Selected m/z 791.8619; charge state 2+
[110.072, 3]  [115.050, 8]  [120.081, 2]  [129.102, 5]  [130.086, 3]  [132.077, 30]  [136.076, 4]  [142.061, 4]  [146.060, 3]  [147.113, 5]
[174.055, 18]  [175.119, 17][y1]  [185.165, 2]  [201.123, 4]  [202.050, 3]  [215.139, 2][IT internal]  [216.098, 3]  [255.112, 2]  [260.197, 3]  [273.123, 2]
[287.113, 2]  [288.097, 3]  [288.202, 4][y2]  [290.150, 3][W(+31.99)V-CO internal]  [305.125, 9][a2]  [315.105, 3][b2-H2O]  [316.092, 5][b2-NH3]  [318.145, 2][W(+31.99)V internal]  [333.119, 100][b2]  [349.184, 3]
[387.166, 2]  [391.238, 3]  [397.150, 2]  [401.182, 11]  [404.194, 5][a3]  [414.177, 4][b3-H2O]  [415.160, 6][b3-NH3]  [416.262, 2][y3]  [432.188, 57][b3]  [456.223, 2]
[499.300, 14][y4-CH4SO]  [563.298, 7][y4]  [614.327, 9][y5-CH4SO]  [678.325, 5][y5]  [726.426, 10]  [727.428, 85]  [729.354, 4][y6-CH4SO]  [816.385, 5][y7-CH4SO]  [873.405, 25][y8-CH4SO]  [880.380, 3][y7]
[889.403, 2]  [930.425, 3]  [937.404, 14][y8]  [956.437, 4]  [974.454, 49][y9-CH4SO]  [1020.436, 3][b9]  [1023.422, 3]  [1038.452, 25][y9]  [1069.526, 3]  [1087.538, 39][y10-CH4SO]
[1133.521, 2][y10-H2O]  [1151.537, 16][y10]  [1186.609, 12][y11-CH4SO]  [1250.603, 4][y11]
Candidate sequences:
1. NW(+31.99)VITGSDDM(+15.99)QIR (probable, 90%)
Modifications: dioxidation on W2 and oxidation on M10
Mass error: -0.0 ppm
Share of listed intensity explained: 65%
Bonds covered: 10 of 12
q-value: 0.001
Order not fixed by the main ion series: N1-W2, S7-D8

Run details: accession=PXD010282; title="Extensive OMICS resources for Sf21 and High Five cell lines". Organisms in this study: Spodoptera frugiperda and Trichoplusia ni. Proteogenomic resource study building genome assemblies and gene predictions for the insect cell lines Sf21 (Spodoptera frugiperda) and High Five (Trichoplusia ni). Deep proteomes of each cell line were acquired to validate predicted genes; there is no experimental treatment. Enzyme used for proteolysis: trypsin. Processing: isotope clusters collapsed and converted to charge 1; other peaks left as measured.